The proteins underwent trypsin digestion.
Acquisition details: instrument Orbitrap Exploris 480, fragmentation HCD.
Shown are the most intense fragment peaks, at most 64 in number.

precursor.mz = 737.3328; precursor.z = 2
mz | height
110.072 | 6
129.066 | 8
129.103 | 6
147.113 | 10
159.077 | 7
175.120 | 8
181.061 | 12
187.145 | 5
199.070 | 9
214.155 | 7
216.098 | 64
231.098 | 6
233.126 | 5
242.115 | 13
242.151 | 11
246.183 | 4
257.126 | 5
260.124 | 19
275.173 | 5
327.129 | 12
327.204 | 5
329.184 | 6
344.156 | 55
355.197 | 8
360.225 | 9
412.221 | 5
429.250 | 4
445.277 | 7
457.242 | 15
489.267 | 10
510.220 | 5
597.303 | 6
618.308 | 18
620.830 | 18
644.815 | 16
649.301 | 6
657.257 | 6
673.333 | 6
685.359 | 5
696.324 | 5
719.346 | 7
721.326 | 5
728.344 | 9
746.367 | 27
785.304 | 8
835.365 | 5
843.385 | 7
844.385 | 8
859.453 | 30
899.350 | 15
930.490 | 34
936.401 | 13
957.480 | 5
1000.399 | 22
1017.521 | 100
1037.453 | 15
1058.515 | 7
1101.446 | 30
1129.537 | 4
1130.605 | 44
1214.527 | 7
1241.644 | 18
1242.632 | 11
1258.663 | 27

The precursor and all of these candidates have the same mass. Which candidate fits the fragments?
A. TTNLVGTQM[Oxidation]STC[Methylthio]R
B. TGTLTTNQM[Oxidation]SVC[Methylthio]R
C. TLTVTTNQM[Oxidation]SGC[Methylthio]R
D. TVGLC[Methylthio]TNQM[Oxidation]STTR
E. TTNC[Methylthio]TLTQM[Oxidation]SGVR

The answer is B.

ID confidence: confident
Fragment annotation: 1101.45 is y9 | 1000.40 is y8 | 260.12 is b3 | 1037.45 is y9-CH4SO | 899.35 is y7 | 936.40 is y8-CH4SO | 242.12 is b3-H2O | 175.12 is y1 | 785.30 is y6 | 355.20 is b4-H2O | 1214.53 is y10 | 159.08 is b2 | 649.30 is y11-H2O^2+ | 657.26 is y5 | 510.22 is y4